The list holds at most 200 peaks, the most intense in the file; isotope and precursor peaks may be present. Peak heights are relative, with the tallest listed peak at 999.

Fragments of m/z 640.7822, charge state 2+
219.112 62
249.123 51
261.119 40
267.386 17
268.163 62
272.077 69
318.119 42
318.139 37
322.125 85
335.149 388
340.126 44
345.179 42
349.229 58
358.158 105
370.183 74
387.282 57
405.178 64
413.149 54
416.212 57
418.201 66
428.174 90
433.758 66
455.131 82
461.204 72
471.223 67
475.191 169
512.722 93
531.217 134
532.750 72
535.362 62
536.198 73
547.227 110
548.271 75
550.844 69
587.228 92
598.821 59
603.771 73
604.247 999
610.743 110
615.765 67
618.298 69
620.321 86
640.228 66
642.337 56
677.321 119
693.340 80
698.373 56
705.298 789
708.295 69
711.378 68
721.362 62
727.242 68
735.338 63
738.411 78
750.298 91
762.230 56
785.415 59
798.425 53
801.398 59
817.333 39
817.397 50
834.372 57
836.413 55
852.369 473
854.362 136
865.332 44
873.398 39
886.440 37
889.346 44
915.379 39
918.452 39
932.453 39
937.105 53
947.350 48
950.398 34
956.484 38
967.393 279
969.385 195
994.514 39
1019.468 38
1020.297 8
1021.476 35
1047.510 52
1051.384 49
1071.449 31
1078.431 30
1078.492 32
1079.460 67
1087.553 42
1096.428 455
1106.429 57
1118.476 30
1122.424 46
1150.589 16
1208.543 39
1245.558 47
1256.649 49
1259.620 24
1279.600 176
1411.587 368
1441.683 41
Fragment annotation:
y2: 335.149
y4: 547.227
y5: 604.247
y6: 705.298
y7: 852.369
y8: 967.393
y9: 1096.428
b6: 677.321
b10: 1106.429
y2-NH3: 318.119
y5-NH3: 587.228
y7-H2O: 834.372
y8-H2O++: 475.191
y9-H2O: 1078.431
internal FT: 249.123
internal LED: 358.158
Peptide matches: {"ALEDFTGPDC(cam)R": "firm, 99%"}
Molecular formula: C53H81N15O20S
Calculated monoisotopic mass: 1279.5503 Da
Error: -0.4 ppm
Explained intensity: 44%
Bonds covered: 8 of 10
Species: Mus musculus
Precursor neutral mass: 1279.550 Da

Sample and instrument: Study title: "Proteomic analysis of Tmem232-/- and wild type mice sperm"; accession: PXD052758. The specimen is from Mus musculus. Sample details: material: sperm from caudal epididymis; time: 8 weeks old; multiplexed genotypes: Tmem232 knockout and wild type. The peptides come from proteins digested with trypsin. The instrument was timsTOF Pro. Peaks come from MaxQuant's processed lists, in which most multiply charged fragments are given as 1+.